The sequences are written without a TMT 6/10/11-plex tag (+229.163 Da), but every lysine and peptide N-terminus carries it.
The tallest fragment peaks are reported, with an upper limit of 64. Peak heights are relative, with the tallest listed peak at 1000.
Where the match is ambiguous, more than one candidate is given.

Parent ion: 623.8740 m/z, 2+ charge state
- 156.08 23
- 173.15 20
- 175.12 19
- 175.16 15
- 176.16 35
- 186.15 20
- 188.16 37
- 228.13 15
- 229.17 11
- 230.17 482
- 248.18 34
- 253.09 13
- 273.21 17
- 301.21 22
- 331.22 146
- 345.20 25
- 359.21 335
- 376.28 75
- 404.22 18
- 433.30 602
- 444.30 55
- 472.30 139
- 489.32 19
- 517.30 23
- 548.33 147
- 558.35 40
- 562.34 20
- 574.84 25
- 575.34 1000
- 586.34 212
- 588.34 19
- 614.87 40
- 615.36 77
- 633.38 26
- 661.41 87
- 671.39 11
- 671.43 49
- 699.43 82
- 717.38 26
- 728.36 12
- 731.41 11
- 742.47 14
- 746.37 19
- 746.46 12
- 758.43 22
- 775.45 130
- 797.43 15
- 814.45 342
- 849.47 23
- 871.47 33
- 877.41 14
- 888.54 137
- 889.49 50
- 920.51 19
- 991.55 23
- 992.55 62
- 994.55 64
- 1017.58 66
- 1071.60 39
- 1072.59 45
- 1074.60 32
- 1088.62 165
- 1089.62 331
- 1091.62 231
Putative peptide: EINIDGK
Probability correct: 80%
Competing matches: ELNLDGK (prob. 15%)
Neutral mass: 1245.733 Da
Identified fragments (best match): 376.28: y1, 433.30: y2, 548.33: y3, 661.41: y4, 775.45: y5, 888.54: y6, 359.21: b1, 472.30: b2, 586.34: b3, 699.43: b4, 814.45: b5, 871.47: b6, 758.43: y5-NH3, 797.43: b5-NH3, 331.22: a1, 444.30: a2, 558.35: a3, 671.43: a4, 614.87: precursor-H2O++, 615.36: precursor-NH3++, 228.13: internal IN, 230.17: cleaved tag

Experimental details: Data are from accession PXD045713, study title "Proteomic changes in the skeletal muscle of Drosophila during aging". The sample material stems from Drosophila melanogaster. Recorded for this sample: run type: fraction series; strain: w1118; material: thorax (skeletal muscle), male; mixed conditions: age 1 week and 8 weeks; fraction: 14. Enzymatic digestion was performed using trypsin. Acquisition: HCD on Orbitrap Fusion.